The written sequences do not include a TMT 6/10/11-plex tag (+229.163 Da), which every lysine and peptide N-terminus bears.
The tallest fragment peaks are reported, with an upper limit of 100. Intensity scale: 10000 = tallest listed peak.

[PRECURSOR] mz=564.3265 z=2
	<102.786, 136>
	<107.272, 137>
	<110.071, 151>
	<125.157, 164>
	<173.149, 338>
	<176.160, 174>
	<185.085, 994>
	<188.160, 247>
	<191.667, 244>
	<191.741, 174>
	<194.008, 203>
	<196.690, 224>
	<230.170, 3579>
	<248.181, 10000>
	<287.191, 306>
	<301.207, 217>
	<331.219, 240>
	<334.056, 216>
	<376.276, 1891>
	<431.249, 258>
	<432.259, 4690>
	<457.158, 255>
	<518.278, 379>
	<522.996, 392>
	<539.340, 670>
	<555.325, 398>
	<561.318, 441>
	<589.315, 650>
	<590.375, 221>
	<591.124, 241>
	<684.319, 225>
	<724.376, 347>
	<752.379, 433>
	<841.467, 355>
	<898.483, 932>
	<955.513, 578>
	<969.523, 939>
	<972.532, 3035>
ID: GGSSAYK
Confidence: high
Modified residues: only the fixed ones
Theoretical neutral mass: 1126.6388 Da
Mass error: -0.3 ppm
Explained intensity: 27%
Bond coverage: 5 of 6
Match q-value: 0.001
Neutral mass: 1126.638 Da
Fragment ions: 230.170 -> whole tag; 287.191 -> b1; 376.276 -> y1; 431.249 -> b3; 518.278 -> b4; 539.340 -> y2; 555.325 -> precursor-H2O^2; 561.318 -> a5; 589.315 -> b5; 752.379 -> b6; 841.467 -> y6

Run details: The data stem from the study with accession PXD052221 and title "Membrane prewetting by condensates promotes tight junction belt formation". Organism(s): Canis lupus familiaris. Experimental condition: strain: MDCK-II. Proteins were subjected to digestion with trypsin. Source instrument: Orbitrap Fusion Lumos.